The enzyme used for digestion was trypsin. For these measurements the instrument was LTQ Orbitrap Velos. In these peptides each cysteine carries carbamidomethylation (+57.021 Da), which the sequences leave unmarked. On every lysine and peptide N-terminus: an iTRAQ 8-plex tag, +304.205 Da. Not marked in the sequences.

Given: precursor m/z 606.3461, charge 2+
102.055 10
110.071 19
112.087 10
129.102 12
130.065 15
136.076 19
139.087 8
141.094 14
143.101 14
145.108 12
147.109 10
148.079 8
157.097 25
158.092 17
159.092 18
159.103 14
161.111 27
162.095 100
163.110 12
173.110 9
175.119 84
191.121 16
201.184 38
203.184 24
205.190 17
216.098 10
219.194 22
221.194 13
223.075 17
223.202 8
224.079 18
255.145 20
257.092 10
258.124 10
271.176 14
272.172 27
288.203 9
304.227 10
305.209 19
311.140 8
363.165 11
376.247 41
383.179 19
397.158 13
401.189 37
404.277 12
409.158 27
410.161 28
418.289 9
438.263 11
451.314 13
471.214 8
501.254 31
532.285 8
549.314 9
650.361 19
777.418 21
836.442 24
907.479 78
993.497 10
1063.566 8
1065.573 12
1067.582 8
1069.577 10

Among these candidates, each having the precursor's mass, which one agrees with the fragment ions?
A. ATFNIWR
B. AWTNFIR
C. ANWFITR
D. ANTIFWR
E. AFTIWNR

Best fit: B
Counting the matched b and y ions gives 3 for A, 7 for B, 3 for C, 3 for D and 3 for E.

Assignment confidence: high
Peaks accounted for:
* 175.119 = y1
* 288.203 = y2
* 549.314 = y4
* 650.361 = y5
* 836.442 = y6
* 376.247 = b1
* 777.418 = b4
* 158.092 = y1-NH3
* 271.176 = y2-NH3
* 532.285 = y4-NH3
* 363.165 = internal TNF
* 112.087 = R-NH3 immonium
* 159.092 = W immonium